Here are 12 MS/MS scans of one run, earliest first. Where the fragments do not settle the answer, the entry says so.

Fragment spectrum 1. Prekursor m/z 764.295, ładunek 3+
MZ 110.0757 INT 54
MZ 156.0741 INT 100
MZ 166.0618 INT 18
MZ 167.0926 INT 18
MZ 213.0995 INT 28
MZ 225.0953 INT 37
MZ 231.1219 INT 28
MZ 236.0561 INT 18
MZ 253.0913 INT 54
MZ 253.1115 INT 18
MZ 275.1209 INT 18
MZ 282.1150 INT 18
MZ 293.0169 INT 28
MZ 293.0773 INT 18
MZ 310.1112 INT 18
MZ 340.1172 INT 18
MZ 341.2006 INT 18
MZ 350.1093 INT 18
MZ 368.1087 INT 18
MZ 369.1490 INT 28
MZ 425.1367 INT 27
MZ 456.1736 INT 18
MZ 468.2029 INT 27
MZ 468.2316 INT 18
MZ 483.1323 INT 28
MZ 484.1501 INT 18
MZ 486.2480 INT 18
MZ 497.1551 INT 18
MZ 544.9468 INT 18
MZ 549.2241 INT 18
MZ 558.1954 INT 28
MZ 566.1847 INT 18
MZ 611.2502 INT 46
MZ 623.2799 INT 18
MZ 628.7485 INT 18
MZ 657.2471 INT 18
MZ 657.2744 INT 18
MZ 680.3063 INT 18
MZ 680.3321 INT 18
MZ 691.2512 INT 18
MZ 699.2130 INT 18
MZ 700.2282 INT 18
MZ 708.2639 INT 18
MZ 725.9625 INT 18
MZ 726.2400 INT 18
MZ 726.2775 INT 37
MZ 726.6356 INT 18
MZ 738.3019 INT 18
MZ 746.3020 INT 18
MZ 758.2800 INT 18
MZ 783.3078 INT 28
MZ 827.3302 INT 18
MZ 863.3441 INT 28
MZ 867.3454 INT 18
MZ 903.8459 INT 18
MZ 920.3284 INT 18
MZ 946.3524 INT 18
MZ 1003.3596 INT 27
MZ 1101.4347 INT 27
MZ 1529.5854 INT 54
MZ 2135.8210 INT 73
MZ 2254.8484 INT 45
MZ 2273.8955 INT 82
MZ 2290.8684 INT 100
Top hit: DHDDKDH(+57.02)DHHDEDHSDKH, probability 0.30; or DHDDKDHDHH(+57.02)DEDHSDKH, probability 0.20; or DHDDKDHDH(+57.02)HDEDHSDKH, probability 0.10; or DHDDKDHD(+57.02)HHDEDHSDKH, probability 0.05
Labelled peaks under the best match: y_1 (156.0741), y_4 (486.2480), y_5 (623.2799), y_6 (738.3019), y_7 (867.3454), y_10(2+) (628.7485), y_12(2+) (783.3078), b_2 (253.0913), b_3 (368.1087), b_4 (483.1323), b_5 (611.2502), b_6 (726.2775), b_7 (920.3284), b_17 (2135.8210), y_4-18 (468.2316), y_9-18 (1101.4347), b_3-18 (350.1093), b_6-18 (708.2639), a_2 (225.0953), a_3 (340.1172), precursor-18(3+) (758.2800), precursor (2290.8684), int DH(+57.02)D (425.1367), int HDED (497.1551)

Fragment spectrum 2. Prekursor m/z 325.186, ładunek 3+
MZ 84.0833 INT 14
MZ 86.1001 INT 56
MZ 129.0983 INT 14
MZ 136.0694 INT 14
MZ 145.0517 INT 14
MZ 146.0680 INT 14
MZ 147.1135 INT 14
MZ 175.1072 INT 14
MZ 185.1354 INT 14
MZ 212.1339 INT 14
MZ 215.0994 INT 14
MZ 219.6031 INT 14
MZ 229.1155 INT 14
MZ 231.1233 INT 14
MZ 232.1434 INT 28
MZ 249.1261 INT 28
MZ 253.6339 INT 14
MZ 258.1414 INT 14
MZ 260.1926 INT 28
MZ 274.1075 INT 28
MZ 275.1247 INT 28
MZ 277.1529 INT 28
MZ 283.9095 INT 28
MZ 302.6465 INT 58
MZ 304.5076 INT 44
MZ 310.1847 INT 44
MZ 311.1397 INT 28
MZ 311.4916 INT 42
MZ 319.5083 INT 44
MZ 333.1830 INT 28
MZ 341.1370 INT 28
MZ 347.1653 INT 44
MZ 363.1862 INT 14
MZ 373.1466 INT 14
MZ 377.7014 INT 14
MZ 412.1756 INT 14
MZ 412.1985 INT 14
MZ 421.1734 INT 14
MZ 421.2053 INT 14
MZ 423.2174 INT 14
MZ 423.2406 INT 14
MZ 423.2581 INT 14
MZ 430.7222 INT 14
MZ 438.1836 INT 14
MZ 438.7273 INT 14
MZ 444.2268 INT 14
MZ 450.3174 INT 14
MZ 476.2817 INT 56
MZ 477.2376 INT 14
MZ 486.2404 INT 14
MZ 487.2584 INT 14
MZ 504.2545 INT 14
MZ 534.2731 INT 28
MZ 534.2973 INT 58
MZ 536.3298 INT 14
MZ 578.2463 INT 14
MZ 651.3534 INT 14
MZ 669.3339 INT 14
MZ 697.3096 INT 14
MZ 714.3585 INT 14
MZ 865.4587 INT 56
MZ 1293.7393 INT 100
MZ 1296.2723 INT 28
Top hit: KH(+57.02)DLYIK, probability 0.35; or KDLGHYLK, probability 0.20; or (+57.02)-KHDLYIK, probability 0.10
Labelled peaks under the best match: y_1 (147.1135), y_2 (260.1926), y_3 (423.2581), y_3(2+) (212.1339), y_4 (536.3298), y_5 (651.3534), y_6(2+) (423.2406), b_3(2+) (219.6031), b_5 (714.3585), y_1-18 (129.0983), b_3-17 (421.1734), b_4-17 (534.2731), b_5-17 (697.3096), precursor-17(3+) (319.5083), imm K-17 (84.0833)

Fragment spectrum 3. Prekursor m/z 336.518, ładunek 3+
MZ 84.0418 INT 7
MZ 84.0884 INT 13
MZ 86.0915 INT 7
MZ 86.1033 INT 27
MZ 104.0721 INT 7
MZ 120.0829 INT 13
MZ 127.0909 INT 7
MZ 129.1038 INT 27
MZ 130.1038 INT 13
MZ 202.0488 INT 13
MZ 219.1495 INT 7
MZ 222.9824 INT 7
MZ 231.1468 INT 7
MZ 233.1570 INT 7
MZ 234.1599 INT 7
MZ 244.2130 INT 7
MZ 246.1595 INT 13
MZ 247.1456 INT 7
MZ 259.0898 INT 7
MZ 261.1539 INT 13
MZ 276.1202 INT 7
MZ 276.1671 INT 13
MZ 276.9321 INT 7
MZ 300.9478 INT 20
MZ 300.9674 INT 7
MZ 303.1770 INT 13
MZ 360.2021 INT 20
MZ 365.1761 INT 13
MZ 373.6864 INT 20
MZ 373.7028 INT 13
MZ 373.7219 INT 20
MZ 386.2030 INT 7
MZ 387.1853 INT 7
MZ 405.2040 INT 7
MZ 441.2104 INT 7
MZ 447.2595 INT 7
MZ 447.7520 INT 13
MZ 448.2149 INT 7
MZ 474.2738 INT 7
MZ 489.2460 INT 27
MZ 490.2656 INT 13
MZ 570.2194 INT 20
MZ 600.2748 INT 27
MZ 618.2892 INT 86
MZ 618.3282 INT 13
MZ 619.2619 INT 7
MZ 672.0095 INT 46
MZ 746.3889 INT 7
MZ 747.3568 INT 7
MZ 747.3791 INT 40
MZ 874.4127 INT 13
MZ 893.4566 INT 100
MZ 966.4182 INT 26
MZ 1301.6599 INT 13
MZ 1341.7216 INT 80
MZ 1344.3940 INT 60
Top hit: LFKEENAR isolated at M+1, probability 0.99
Labelled peaks: y_2 (246.1595), y_3 (360.2021), y_4 (489.2460), y_5 (618.2892), y_6 (746.3889), y_6(2+) (373.7028), y_7 (893.4566), y_5-18 (600.2748), y_6-17(2+) (365.1761), int KEE (387.1853), imm F (120.0829)

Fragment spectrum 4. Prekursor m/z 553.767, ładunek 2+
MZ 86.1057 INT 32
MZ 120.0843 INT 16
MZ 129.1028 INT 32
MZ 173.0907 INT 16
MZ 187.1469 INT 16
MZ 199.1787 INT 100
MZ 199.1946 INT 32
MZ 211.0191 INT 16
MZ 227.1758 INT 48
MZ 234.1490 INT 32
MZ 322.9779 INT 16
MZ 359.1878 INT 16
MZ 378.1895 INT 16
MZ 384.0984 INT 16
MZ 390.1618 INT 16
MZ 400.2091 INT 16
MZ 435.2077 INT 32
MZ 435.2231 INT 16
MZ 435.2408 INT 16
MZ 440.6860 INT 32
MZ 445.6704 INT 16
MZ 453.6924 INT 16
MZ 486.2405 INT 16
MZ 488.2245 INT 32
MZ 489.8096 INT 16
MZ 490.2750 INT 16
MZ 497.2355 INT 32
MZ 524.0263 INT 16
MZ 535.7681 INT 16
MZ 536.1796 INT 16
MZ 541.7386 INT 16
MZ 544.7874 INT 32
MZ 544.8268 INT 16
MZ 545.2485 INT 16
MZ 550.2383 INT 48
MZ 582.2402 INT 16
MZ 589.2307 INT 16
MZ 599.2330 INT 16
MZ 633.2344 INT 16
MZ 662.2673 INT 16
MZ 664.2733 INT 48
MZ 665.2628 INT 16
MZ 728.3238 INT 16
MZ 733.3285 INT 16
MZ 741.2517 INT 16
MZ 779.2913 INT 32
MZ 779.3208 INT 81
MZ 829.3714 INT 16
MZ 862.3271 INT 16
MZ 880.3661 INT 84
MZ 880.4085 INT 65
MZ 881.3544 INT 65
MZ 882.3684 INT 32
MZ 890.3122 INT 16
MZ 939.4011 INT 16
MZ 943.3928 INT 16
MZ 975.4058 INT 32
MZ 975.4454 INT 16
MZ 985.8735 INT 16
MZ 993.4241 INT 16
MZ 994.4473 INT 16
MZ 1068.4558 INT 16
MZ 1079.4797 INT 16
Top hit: LLTNDN(+0.98)GSGSK, probability 0.95
Labelled peaks: y_2 (234.1490), y_4 (378.1895), y_5 (435.2231), y_6 (550.2383), y_7 (665.2628), y_8 (779.3208), y_8(2+) (390.1618), y_9 (880.3661), y_9(2+) (440.6860), y_10 (993.4241), y_10(2+) (497.2355), b_2 (227.1758), y_1-18 (129.1028), y_9-18 (862.3271), y_10-18 (975.4454), y_10-18(2+) (488.2245), b_10-17 (943.3928), a_2 (199.1787), precursor-17(2+) (545.2485), y_9 13C (881.3544), y_9 13C2 (882.3684)

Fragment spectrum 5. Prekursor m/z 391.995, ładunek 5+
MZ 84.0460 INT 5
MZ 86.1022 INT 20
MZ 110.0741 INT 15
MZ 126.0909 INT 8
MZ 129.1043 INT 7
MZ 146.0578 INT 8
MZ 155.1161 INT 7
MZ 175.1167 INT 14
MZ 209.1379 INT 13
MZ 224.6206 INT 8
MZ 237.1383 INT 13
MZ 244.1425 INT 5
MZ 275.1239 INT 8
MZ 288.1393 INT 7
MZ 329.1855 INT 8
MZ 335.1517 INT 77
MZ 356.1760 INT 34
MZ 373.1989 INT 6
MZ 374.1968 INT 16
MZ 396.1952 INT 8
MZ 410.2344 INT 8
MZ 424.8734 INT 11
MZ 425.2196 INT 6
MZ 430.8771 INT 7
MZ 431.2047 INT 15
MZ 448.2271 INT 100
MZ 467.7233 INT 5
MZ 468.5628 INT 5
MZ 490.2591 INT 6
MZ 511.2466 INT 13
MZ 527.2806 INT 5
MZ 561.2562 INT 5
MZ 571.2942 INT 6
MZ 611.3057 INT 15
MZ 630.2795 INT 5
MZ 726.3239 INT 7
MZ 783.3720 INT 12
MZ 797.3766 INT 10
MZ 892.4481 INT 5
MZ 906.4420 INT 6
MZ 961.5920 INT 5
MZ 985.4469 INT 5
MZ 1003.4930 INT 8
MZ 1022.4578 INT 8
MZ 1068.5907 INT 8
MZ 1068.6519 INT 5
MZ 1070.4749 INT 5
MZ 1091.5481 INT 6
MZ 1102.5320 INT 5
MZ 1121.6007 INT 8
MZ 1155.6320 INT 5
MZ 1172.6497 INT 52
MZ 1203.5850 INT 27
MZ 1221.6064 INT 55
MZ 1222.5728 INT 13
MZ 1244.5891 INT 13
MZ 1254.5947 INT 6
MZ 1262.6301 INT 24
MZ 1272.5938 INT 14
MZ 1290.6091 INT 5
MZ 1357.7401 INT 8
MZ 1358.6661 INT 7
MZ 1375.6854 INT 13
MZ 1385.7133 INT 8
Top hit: no reliable match

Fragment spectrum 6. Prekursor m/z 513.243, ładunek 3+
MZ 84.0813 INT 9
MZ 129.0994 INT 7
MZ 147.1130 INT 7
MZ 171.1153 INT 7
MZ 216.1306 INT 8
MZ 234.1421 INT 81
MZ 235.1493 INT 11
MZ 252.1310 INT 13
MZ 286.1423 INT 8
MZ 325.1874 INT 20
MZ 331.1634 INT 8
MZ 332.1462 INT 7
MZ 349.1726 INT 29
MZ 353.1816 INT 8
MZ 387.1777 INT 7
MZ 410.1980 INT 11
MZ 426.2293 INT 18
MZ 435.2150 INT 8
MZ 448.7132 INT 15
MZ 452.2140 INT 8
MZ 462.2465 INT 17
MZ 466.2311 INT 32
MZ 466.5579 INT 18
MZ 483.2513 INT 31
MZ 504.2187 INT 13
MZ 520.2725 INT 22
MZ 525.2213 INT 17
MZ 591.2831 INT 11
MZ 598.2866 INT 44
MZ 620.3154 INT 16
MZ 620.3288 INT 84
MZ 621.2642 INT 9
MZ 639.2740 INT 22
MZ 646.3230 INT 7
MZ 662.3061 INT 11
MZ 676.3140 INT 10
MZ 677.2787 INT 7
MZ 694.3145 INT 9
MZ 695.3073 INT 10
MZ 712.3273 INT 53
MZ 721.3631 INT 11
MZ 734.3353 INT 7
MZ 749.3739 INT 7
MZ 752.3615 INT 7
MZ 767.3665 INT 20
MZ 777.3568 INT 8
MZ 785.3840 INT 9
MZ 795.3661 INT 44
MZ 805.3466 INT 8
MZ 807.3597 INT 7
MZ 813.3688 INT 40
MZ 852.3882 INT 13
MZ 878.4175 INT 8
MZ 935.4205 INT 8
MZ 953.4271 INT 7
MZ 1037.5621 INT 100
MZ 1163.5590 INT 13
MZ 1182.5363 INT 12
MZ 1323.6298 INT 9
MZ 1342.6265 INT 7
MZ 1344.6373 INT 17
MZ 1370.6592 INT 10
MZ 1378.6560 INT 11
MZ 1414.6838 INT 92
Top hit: (+57.02)-MLQTGDNTTGLDSK, probability 0.55; or MLQTGD(+57.02)NTTGLDSK, probability 0.10; or M(+57.02)LQTGDNTTGLDSK, probability 0.05
Labelled peaks under the best match: y_1 (147.1130), y_2 (234.1421), y_3 (349.1726), y_4 (462.2465), y_6 (620.3288), y_7 (721.3631), y_10(2+) (504.2187), y_1-18 (129.0994), y_2-18 (216.1306), y_3-18 (331.1634), y_3-17 (332.1462), int TGLD (387.1777), imm K-17 (84.0813), y_2 13C (235.1493)

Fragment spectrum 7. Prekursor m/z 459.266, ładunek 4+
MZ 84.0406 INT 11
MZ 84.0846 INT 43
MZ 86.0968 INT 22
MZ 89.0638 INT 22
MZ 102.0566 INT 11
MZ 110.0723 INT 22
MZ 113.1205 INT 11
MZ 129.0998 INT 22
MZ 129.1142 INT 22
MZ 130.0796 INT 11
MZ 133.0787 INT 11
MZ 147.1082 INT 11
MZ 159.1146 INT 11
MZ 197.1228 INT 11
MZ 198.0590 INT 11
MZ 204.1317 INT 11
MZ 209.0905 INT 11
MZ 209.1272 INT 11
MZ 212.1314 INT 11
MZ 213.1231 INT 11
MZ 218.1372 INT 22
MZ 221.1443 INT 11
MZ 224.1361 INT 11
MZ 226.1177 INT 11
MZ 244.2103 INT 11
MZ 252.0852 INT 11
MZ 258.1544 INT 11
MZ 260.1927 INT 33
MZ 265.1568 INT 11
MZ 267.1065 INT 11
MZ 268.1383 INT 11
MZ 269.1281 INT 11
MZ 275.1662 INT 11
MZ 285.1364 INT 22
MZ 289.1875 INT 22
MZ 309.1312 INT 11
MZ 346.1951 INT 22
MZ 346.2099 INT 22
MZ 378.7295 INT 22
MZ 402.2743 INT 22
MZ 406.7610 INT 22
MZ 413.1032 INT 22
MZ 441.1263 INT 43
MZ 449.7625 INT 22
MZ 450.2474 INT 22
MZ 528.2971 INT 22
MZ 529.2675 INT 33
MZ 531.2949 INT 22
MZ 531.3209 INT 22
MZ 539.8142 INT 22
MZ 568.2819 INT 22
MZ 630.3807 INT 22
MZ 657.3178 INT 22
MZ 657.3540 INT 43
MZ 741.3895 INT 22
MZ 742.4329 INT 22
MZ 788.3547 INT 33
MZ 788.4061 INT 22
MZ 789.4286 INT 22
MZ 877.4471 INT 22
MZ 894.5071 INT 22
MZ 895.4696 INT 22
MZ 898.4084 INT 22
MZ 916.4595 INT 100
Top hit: KPVKPVKE(+57.02)DPQELAAK, probability 0.10; or KPVKPVK(+57.02)EDPQELAAK, probability 0.10; or KPVK(+57.02)PVKEDPQELAAK, probability 0.10; or KPVKPVKED(+57.02)PQELAAK, probability 0.05
Labelled peaks under the best match: y_1 (147.1082), y_3 (289.1875), y_4 (402.2743), y_5 (531.3209), y_7(2+) (378.7295), y_9(2+) (529.2675), b_9(2+) (539.8142), y_1-18 (129.0998), b_2-17 (209.1272), b_9-17(2+) (531.2949), imm L/I (86.0968), imm E (102.0566)

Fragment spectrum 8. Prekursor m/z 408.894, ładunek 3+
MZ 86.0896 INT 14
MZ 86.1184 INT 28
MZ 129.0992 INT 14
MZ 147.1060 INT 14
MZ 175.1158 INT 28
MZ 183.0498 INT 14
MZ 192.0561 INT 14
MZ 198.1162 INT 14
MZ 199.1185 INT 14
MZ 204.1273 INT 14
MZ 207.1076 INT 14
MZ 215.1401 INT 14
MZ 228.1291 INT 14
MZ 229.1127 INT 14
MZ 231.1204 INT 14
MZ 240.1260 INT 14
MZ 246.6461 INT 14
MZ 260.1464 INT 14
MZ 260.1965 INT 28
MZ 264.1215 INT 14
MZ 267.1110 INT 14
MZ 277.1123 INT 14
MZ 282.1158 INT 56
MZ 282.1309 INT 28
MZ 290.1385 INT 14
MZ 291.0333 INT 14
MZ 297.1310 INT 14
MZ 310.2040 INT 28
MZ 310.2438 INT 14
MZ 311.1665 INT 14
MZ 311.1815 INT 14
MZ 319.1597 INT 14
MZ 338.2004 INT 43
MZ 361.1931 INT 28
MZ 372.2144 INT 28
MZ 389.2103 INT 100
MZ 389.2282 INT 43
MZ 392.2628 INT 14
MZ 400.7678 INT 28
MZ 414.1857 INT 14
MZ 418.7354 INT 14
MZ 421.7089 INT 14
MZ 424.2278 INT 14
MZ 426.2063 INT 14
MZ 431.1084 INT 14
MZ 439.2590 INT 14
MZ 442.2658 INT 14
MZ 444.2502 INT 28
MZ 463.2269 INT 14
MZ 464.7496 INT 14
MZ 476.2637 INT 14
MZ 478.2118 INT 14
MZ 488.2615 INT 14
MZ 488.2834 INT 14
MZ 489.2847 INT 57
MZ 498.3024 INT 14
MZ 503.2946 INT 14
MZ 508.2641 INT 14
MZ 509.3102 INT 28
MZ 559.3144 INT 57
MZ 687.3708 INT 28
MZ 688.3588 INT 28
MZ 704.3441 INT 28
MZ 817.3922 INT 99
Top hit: KH(+57.02)TIEAVVDR, probability 0.60; or (+57.02)-KHTIEAVVDR, probability 0.10; or K(+57.02)HTIEAVVDR, probability 0.05
Labelled peaks under the best match: y_1 (175.1158), y_2 (290.1385), y_3 (389.2103), y_4 (488.2834), y_5 (559.3144), y_6 (688.3588), b_3 (424.2278), b_7(2+) (418.7354), b_4-18(2+) (260.1464)

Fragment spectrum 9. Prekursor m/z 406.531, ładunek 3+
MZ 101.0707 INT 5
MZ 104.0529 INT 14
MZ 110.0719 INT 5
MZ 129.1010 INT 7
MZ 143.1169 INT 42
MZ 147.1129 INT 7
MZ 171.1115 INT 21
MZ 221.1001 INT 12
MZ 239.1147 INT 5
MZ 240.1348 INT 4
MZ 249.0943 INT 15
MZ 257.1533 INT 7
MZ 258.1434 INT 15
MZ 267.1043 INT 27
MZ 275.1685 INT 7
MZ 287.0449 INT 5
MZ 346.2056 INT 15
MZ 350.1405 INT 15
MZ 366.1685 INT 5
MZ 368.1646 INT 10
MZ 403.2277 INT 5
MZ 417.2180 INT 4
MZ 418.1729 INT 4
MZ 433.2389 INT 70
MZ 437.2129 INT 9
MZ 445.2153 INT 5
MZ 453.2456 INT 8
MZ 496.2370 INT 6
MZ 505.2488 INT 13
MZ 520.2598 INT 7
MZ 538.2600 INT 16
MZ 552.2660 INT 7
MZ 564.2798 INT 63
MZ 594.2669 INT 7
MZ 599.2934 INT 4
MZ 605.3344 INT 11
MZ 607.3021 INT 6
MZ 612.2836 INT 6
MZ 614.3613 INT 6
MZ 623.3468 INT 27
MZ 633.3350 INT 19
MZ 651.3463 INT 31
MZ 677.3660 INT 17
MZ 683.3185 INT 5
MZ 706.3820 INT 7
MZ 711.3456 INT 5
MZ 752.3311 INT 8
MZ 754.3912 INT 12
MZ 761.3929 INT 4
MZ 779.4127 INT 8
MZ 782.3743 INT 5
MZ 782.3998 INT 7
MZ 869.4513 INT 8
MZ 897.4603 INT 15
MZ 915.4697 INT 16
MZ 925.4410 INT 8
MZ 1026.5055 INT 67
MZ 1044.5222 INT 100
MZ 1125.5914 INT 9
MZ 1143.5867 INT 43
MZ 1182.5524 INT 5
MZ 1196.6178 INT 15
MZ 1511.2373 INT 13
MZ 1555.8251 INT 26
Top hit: AVEHTPM(+15.99)SAQK isolated at M+3, probability 0.85
Labelled peaks: y_1 (147.1129), y_2 (275.1685), y_3 (346.2056), y_4 (433.2389), b_2 (171.1115), b_4 (437.2129), b_5 (538.2600), y_1-18 (129.1010), y_2-17 (258.1434), b_5-18 (520.2598), a_2 (143.1169), imm Q (101.0707), imm M (104.0529), imm H (110.0719)

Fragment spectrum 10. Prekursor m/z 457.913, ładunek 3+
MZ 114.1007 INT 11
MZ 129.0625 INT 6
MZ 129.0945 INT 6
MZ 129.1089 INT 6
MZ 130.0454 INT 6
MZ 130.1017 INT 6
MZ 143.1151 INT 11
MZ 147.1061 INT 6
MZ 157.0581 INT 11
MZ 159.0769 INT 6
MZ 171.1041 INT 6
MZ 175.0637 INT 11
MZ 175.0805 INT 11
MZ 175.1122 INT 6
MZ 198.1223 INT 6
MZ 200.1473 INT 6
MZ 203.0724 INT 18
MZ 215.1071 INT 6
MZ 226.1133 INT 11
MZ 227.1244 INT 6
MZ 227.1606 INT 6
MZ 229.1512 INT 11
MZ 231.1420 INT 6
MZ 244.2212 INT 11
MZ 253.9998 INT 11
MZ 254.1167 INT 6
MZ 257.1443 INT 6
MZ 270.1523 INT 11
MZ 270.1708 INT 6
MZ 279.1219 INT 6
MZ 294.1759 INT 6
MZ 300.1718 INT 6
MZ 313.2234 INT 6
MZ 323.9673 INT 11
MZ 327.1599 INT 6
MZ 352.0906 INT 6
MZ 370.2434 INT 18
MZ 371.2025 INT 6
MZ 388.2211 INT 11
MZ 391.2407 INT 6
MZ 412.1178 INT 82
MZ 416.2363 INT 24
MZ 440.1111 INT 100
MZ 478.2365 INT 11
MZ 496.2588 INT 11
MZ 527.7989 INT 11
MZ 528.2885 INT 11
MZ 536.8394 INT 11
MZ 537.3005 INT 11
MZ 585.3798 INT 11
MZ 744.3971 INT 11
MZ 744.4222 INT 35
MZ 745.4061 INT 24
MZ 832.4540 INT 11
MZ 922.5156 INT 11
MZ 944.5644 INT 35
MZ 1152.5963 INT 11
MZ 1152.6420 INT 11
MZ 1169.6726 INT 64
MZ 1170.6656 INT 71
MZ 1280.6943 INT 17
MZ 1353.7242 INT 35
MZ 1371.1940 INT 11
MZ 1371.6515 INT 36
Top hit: N(+0.98)SPQLASRPTATK, probability 0.60
Labelled peaks: y_8(2+) (416.2363), y_9 (944.5644), y_11 (1169.6726), b_2 (203.0724), y_2-17 (231.1420), y_10-18(2+) (527.7989), y_10-17(2+) (528.2885), y_11-17 (1152.6420), y_11 13C (1170.6656)

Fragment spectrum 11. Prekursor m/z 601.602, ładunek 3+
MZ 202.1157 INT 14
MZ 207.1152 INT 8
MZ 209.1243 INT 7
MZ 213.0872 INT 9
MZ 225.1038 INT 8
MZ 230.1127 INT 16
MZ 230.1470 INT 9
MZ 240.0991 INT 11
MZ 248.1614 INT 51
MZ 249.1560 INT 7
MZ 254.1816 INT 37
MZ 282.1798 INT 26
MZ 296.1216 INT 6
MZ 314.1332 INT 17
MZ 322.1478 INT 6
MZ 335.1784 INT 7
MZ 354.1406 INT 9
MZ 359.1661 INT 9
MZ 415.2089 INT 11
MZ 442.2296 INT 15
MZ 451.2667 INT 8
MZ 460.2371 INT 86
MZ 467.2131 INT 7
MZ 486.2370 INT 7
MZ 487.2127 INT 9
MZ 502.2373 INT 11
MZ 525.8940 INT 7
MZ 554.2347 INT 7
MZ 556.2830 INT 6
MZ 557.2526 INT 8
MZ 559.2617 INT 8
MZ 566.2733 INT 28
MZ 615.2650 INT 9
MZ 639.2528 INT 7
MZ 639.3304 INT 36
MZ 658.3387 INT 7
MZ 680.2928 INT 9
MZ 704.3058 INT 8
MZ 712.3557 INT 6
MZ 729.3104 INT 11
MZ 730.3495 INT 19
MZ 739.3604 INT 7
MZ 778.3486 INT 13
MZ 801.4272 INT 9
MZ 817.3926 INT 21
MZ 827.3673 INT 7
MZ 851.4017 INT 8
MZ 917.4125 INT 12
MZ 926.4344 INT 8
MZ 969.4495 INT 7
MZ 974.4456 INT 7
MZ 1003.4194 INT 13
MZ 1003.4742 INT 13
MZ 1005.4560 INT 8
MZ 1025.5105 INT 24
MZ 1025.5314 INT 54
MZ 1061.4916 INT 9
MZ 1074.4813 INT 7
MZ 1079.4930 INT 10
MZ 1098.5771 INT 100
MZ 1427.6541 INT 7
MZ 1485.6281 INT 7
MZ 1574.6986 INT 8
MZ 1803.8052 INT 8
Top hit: (+57.02)-TAEQQNASDAEVSHMK, probability 0.40
Labelled peaks: y_3 (415.2089), y_4 (502.2373), y_6 (730.3495), y_10 (1074.4813), b_2 (230.1127), b_4 (487.2127), b_5 (615.2650), b_6 (729.3104), y_14-18(2+) (778.3486), a_2 (202.1157)

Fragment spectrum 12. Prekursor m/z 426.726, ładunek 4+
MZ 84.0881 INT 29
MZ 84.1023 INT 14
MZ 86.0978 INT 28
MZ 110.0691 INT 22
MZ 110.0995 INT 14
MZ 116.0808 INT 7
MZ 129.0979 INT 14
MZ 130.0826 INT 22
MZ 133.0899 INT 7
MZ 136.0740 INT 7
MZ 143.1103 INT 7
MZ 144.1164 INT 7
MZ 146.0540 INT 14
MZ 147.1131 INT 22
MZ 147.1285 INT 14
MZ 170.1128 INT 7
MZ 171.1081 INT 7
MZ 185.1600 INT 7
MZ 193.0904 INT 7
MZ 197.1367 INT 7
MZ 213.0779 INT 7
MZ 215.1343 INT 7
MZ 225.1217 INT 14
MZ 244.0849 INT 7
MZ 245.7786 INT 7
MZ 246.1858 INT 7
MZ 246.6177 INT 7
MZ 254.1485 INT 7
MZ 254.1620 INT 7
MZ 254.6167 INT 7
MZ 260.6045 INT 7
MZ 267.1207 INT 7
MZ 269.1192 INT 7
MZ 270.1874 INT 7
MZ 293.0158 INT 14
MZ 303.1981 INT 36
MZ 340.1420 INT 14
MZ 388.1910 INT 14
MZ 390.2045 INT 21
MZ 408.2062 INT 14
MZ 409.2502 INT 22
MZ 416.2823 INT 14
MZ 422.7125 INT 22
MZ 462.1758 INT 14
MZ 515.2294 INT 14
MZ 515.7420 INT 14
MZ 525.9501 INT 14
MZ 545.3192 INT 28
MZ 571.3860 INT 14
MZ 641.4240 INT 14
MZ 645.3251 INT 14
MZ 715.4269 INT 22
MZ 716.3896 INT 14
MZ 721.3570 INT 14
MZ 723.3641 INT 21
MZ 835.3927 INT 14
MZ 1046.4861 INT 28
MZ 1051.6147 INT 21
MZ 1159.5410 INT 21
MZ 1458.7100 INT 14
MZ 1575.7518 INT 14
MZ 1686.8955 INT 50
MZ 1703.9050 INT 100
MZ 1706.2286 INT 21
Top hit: (+57.02)-KGSDHAAQHGIELGVK, probability 0.40; or KGSDH(+57.02)AAQHGIELGVK, probability 0.15; or KGSDHAAQH(+57.02)GIELGVK, probability 0.10
Labelled peaks under the best match: y_1 (147.1131), y_2 (246.1858), y_3 (303.1981), y_4 (416.2823), y_5 (545.3192), y_7 (715.4269), y_10 (1051.6147), b_10 (1046.4861), b_11 (1159.5410), b_14 (1458.7100), y_1-17 (130.0826), b_8-17 (835.3927), b_10-17(2+) (515.2294), b_14-17(2+) (721.3570), imm L/I (86.0978), imm H (110.0691)

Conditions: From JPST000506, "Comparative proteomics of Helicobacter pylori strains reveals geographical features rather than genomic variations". The sample: organism: Helicobacter pylori. The peptides come from proteins digested with trypsin.